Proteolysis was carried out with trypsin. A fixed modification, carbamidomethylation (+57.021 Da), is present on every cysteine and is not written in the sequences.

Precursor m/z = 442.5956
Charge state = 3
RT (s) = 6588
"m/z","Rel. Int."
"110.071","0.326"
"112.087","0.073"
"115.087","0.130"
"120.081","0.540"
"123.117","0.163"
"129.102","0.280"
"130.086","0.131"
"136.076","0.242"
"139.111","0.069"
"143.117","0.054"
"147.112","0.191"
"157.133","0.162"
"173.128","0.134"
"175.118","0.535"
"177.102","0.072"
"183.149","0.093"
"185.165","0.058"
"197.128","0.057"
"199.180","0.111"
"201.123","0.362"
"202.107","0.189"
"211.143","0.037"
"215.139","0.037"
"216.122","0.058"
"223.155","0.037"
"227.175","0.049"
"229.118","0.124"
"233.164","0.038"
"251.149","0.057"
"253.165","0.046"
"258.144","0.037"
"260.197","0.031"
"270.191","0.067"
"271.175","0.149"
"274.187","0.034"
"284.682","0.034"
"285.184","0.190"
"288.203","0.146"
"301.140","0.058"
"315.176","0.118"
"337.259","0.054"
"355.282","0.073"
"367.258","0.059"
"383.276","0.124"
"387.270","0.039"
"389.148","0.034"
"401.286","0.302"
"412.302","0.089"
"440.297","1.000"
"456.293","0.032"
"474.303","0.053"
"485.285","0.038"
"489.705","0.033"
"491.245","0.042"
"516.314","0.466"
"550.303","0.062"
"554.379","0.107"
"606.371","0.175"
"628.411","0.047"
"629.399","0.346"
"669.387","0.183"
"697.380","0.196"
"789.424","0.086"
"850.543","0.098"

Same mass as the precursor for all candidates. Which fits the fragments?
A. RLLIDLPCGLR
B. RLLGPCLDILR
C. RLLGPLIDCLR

RLLGPCLDILR, option B.

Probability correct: 0.99
Peak assignments:
112.087 Imm-R-NH3
175.118 y1
253.165 b2-NH3
270.191 b2
271.175 y2-NH3
288.203 y2
355.282 a3
383.276 b3
389.148 int(CLD)
401.286 y3
412.302 a4
440.297 b4
516.314 y4
629.399 y5
669.387 a6
697.380 b6
789.424 y6